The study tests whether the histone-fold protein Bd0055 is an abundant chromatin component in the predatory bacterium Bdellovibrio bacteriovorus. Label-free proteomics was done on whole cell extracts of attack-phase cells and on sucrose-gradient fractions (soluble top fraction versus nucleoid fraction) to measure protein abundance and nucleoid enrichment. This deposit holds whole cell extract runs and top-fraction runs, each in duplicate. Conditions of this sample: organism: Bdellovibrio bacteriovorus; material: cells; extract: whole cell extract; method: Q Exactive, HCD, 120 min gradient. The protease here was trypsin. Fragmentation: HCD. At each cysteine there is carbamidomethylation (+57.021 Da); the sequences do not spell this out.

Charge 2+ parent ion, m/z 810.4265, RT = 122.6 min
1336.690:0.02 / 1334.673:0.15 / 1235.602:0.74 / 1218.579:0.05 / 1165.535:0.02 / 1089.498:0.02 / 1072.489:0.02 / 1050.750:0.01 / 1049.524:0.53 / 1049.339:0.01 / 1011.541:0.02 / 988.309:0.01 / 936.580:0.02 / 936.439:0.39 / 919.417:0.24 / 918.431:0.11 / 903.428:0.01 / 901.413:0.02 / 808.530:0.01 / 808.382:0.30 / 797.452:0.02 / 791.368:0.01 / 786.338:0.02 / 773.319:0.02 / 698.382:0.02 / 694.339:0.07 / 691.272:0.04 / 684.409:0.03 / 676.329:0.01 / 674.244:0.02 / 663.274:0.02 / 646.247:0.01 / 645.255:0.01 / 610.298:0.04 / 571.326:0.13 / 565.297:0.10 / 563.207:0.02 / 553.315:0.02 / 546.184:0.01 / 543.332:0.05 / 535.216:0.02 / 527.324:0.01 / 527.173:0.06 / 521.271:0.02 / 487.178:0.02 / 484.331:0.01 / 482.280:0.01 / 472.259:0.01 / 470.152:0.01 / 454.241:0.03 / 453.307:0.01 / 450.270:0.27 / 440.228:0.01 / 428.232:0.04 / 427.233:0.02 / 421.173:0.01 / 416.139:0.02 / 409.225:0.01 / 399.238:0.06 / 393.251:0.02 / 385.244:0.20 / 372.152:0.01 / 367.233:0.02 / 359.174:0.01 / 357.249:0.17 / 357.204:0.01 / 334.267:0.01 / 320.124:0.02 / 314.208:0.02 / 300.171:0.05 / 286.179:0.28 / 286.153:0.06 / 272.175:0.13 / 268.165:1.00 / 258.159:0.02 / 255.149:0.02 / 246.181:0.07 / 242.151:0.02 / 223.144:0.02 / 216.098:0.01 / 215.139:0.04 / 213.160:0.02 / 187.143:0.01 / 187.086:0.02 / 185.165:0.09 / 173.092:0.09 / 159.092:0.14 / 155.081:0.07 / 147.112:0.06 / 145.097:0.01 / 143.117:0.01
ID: ATLVWIQNEDGFVK, near certain, 99%
Calculated monoisotopic mass: 1618.8355 Da; Error: +1.8 ppm; Intensity explained: 88%; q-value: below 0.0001; Source protein: TonB C-terminal domain-containing protein (B9G79_01995, A0A1Z3N4M7); Measured neutral mass: 1618.838 Da; Stretches of unproven order: A1-T2
Explained peaks: 145.097 a2 | 147.112 y1 | 155.081 b2-H2O | 159.092 imm W | 173.092 b2 | 185.165 internal LV-CO | 187.143 internal TL-CO | 213.160 internal LV | 215.139 internal TL | 242.151 internal IQ | 246.181 y2 | 258.159 internal VW-CO | 268.165 b3-H2O | 272.175 internal WI-CO | 286.153 internal VW | 286.179 b3 | 300.171 internal WI | 314.208 internal TLV | 320.124 internal DGF | 357.249 a4 | 367.233 b4-H2O | 372.152 internal QNE | 385.244 b4 | 393.251 y3 | 399.238 internal LVW | 416.139 internal NEDG | 428.232 internal WIQ | 450.270 y4 | 487.178 internal QNED | 543.332 a5 | 553.315 b5-H2O | 565.297 y5 | 571.326 b5 | 676.329 y6-H2O | 684.409 b6 | 694.339 y6 | 808.382 y7 | 918.431 y8-H2O | 919.417 y8-NH3 | 936.439 y8 | 1049.524 y9 | 1218.579 y10-NH3 | 1235.602 y10 | 1334.673 y11